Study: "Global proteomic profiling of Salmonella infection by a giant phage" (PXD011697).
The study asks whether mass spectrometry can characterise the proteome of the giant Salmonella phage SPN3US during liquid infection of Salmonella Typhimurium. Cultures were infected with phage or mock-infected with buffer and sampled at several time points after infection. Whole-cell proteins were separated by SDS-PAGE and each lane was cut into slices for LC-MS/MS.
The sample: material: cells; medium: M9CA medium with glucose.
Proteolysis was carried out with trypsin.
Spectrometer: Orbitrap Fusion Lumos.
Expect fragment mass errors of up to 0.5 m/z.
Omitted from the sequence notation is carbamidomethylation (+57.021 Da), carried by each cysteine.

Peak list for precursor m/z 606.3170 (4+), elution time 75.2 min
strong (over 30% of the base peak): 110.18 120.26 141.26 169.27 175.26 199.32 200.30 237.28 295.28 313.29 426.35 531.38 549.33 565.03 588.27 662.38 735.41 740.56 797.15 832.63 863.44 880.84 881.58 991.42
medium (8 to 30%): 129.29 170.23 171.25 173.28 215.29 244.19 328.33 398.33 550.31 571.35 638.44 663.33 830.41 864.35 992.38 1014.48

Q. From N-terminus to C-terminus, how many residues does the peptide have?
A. Number of residues: 21.

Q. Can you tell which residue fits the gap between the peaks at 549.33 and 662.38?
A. The separation is 113.05, consistent with leucine or isoleucine (L/I) at residue mass 113.08.

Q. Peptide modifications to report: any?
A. No, none.

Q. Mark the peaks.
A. 175.26 [y1 +R] | 531.38 [y4 +QID] | 735.41 [y6 +GF] | 863.44 [y7 +Q] | 991.42 [y8 +Q] | 565.03 [y9^2 +H] | 638.44 [y10^2 +F] | 740.56 [y12^2 +GF] | 797.15 [y13^2 +L] | 832.63 [y14^2 +A] | 880.84 [y15^2 +P] | 237.28 [b2 +VH] | 549.33 [b5 +PTN] | 662.38 [b6 +I] | 830.41 [b8 +PA] | 110.18 [imm. H] | 120.26 [imm. F] | 550.31 [b5 iso1] | 663.33 [b6 iso1] | 864.35 [y7 iso1] | 992.38 [y8 iso1]

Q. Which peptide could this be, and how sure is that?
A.
- VHPTNIPALGFFHQQGFQIDR (99%)

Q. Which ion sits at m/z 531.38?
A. m/z 531.38: y4, the last 4 residues (QIDR), charge 1+.

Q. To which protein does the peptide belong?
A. Putative acetyltransferase (SPN3US_0088, G5DEI1), residues 91 to 111.

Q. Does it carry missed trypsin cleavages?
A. No, none.

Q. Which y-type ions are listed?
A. y1, y4, y6, y7, y8, y9, y10, y12, y13, y14 and y15.